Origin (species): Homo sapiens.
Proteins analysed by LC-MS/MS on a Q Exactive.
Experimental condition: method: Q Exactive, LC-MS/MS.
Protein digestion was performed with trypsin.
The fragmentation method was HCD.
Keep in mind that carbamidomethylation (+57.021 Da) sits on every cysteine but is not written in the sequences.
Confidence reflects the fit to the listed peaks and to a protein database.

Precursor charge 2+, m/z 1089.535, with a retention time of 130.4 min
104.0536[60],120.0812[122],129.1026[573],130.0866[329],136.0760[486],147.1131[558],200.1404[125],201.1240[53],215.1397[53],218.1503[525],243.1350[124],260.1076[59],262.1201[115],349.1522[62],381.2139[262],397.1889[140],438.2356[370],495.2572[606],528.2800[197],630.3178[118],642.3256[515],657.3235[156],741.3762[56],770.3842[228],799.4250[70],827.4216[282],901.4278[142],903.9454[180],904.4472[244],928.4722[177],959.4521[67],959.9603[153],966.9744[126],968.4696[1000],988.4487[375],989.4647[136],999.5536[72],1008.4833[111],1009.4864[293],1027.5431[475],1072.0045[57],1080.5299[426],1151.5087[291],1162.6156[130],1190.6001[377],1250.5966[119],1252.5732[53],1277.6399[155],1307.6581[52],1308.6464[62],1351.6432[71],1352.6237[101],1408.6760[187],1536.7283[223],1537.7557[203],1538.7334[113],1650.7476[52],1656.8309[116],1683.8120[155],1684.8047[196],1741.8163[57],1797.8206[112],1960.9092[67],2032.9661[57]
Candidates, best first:
1. IEEREGITVYSMQFGGYAK	very high, 99%
Modified residues: none
Molecular formula: C97H148N24O31S
Explained intensity: 86%
Cleavages seen: 16 of 18
Protein: Heme-binding protein 1 (HEBP1, Q9NRV9)
Residues: 122-140
Assigned peaks: {"immonium M": 104.0536, "immonium F": 120.0812, "y1-H2O": 129.1026, "y1-NH3": 130.0866, "immonium Y": 136.0760, "y1": 147.1131, "y2-H2O": 200.1404, "y2-NH3": 201.1240, "a2": 215.1397, "y2": 218.1503, "b2": 243.1350, "int MQ": 260.1076, "int FGG": 262.1201, "int GGYA": 349.1522, "y3": 381.2139, "y4": 438.2356, "y5": 495.2572, "b4": 528.2800, "b11-H2O²⁺": 630.3178, "y6": 642.3256, "b5": 657.3235, "y7": 770.3842, "b7": 827.4216, "y8": 901.4278, "y16²⁺": 903.9454, "y16²⁺+i": 904.4472, "b8": 928.4722, "y17-H2O²⁺": 959.4521, "y17-NH3²⁺": 959.9603, "y17²⁺": 968.4696, "y9": 988.4487, "a9": 999.5536, "b9": 1027.5431, "precursor-H2O²⁺": 1080.5299, "y10": 1151.5087, "a10": 1162.6156, "b10": 1190.6001, "y11": 1250.5966, "b11": 1277.6399, "y12": 1351.6432, "b12": 1408.6760, "b13": 1536.7283, "b14": 1683.8120, "b14+i": 1684.8047, "b16": 1797.8206, "b17": 1960.9092}